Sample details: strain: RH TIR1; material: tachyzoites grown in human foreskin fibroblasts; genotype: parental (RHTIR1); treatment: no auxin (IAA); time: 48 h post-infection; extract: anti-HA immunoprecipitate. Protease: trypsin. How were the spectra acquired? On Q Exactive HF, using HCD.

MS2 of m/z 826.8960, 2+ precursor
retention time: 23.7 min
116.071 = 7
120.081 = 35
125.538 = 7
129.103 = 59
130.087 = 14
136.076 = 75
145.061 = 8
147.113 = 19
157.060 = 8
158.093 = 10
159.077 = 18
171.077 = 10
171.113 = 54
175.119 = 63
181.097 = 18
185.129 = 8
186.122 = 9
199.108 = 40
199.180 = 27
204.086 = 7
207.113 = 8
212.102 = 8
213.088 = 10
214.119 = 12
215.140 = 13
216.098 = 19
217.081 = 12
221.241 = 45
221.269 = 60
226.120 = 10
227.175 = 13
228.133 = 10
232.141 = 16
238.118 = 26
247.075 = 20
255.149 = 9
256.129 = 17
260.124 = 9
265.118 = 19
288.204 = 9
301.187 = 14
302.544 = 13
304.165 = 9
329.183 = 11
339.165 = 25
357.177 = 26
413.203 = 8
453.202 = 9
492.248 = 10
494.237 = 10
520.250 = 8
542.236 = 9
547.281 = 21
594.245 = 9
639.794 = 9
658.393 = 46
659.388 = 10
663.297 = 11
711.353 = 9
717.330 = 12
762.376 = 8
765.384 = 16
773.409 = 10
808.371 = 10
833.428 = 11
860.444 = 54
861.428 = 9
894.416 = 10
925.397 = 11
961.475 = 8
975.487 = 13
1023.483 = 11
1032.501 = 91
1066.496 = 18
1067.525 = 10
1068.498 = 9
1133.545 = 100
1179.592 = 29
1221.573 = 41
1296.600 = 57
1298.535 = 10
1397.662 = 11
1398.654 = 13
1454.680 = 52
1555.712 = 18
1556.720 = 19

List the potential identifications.
1) PTGTYTGDSDLQLER (firm, 99%)

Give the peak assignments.
immonium Y = 136.08; y1-NH3 = 158.09; internal TG = 159.08; a2 = 171.11; y1 = 175.12; b2-H2O = 181.10; b2 = 199.11; a3 = 228.13; b3-H2O = 238.12; b3 = 256.13; internal TGT = 260.12; internal TY = 265.12; y2 = 304.17; a4 = 329.18; b4-H2O = 339.17; b4 = 357.18; a5 = 492.25; b5 = 520.25; y11-H2O++ = 639.79; y5 = 658.39; y6 = 773.41; y7 = 860.44; y8 = 975.49; y9 = 1032.50; y10 = 1133.55; y11 = 1296.60; y12 = 1397.66; y12 iso1 = 1398.65; y13 = 1454.68; y14 = 1555.71; y14 iso1 = 1556.72

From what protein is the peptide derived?
Tubulin beta chain (BN1205_052280, B9PYN1), residues 32 to 46.

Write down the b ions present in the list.
b2, b3, b4 and b5.

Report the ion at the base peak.
The ion y10 gives the peak at m/z 1133.545; it corresponds to the last 10 residues (TGDSDLQLER), charge 1+.

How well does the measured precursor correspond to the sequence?
Expected m/z 826.8917; deviation +5.1 ppm.